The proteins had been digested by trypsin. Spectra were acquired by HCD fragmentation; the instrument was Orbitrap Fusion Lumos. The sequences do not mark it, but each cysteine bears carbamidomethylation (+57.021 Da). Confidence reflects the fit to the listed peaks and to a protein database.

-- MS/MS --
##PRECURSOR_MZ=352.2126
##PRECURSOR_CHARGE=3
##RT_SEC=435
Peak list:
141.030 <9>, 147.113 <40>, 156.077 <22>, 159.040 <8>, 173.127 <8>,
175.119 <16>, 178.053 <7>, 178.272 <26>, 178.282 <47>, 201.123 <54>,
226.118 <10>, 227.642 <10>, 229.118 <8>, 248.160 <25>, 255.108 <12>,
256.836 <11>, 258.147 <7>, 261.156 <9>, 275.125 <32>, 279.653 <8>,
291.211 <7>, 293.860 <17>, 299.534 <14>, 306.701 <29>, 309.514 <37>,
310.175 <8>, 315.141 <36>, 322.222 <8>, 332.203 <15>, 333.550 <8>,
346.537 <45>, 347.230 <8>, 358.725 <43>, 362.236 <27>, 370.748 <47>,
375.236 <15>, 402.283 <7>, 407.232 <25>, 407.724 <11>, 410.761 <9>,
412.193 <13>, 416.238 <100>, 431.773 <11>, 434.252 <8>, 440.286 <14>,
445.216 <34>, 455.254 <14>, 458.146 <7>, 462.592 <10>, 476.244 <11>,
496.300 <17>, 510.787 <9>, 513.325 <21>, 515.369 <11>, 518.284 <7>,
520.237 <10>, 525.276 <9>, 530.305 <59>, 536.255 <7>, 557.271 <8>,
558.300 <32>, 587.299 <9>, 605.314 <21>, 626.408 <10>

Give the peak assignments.
147.113 is y1, 322.222 is y5++, 370.748 is y6++, 299.534 is y7+++, 159.040 is b1, 315.141 is b2, 412.193 is b3, 525.276 is b4, 513.325 is y4-NH3, 626.408 is y5-NH3, 362.236 is y6-NH3++, 440.286 is y7-NH3++, 346.537 is p-NH3+++

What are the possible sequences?
[Carbamyl]-DRPLARRK
Match probability: 0.85
Alternatives: another sequence or form, probability 0.15